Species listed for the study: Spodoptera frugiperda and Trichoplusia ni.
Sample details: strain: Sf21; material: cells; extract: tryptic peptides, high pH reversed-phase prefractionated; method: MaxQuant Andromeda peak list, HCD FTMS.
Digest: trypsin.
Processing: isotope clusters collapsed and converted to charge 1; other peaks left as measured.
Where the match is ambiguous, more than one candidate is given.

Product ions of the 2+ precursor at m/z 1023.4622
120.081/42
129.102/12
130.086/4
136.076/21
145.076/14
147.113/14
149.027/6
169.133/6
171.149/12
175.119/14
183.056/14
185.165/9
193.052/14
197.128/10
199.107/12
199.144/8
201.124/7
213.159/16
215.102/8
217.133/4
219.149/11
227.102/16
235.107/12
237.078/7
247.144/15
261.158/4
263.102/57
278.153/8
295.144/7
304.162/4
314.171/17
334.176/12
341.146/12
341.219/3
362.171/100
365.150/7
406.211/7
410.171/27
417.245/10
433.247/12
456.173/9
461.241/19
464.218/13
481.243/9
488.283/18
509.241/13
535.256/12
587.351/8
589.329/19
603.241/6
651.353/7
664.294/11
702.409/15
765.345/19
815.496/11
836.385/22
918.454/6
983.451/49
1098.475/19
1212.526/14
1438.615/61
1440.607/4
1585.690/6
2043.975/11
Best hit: FDVVFPENN[Deamidated]FATEEQMK (confident)
Modifications: deamidation on N9; Calculated monoisotopic mass: 2044.9088 Da; Precursor error: +0.5 ppm; Intensity explained: 65%; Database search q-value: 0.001; Protein: DnaJ homolog subfamily A member 2 (SFRICE015690.2, A0A2H1W8L9); Residues: 328-344; Taxon: Spodoptera frugiperda; Observed mass: 2044.910 Da
What each peak is: 147.113: y1, 278.153: y2, 406.211: y3, 535.256: y4, 664.294: y5, 765.345: y6, 836.385: y7, 983.451: y8, 1098.475: y9, 1212.526: y10, 1438.615: y12, 1585.690: y13, 263.102: b2, 362.171: b3, 461.241: b4, 129.102: y1-H2O, 130.086: y1-NH3, 235.107: a2, 334.176: a3, 433.247: a4, 171.149: int. VV-CO, 199.107: int. PE-CO, 199.144: int. VV, 215.102: int. DV, 219.149: int. VF-CO, 227.102: int. PE, 247.144: int. VF, 314.171: int. DVV, 341.146: int. PEN, 456.173: int. PENN[Deamidated], 603.241: int. PENN[Deamidated]F, 120.081: imm. F